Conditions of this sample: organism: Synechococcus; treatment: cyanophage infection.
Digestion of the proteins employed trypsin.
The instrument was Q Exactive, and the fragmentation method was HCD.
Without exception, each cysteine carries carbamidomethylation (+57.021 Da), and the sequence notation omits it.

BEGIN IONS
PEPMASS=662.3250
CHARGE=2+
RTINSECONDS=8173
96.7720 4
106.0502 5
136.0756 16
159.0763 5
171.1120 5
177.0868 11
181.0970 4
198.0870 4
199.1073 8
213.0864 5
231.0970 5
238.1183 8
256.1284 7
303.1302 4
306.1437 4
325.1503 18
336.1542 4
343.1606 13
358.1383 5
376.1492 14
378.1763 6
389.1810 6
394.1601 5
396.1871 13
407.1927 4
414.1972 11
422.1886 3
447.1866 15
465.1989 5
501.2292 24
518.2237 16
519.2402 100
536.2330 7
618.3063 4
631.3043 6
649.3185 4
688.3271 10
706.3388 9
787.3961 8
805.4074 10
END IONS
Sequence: ETYAALGVPTGSAS (confidence 99%)
Intensity explained: 87%
Cleavages seen: 10 of 13
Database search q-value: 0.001
Observed mass: 1322.635 Da
Termini: one end was not made by the enzyme
Stretches of unproven order: E1-T2, T10-S12
What each peak is:
* 519.2402 = y_6
* 501.2292 = y_6-H2O
* 136.0756 = Imm-Y
* 518.2237 = b_5-H2O
* 447.1866 = b_4-H2O
* 376.1492 = b_3-H2O
* 343.1606 = internal PTGS
* 414.1972 = internal PTGSA
* 177.0868 = y_2
* 688.3271 = b_7-H2O
* 805.4074 = b_8
* 706.3388 = b_7
* 238.1183 = internal PTG-H2O
* 787.3961 = b_8-H2O
* 199.1073 = internal PT
* 256.1284 = internal PTG
* 536.2330 = b_5
* 631.3043 = b_6-H2O
* 159.0763 = y_2-H2O
* 171.1120 = internal LG
* 465.1989 = b_4
* 106.0502 = y_1
* 394.1601 = b_3
* 213.0864 = b_2-H2O
* 231.0970 = b_2
* 303.1302 = y_4-H2O
* 407.1927 = internal TYAA
* 306.1437 = internal YAA
* 618.3063 = y_7
* 649.3185 = b_6
* 336.1542 = internal TYA
* 181.0970 = internal PT-H2O
* 422.1886 = y_5